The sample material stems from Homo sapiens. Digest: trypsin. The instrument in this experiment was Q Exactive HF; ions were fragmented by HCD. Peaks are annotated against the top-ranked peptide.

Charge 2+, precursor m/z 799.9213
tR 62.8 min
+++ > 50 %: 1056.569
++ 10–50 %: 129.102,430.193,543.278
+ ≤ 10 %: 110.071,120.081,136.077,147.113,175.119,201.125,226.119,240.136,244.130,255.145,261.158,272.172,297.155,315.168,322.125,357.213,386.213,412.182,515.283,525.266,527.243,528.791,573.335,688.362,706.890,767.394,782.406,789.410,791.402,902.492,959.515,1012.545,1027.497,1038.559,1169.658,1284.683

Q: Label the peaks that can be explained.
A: y1 = 175.12, internal TV = 201.13, internal KD = 244.13, y2-NH3 = 255.15, y2 = 272.17, b3-H2O = 297.16, b3 = 315.17, internal KDI = 357.21, b4-H2O = 412.18, b4 = 430.19, a5 = 515.28, b5-H2O = 525.27, y10++ = 528.79, b5 = 543.28, y5 = 573.34, y6 = 688.36, y13++ = 706.89, y7 = 789.41, y8 = 902.49, y9 = 959.52, y10-H2O = 1038.56, y10 = 1056.57, y11 = 1169.66, y12 = 1284.68

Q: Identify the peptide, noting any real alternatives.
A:
1. GEKDIPGLTDTTVPR (confidence 99%)

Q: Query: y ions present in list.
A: y1, y2, y5, y6, y7, y8, y9, y10, y11, y12 and y13.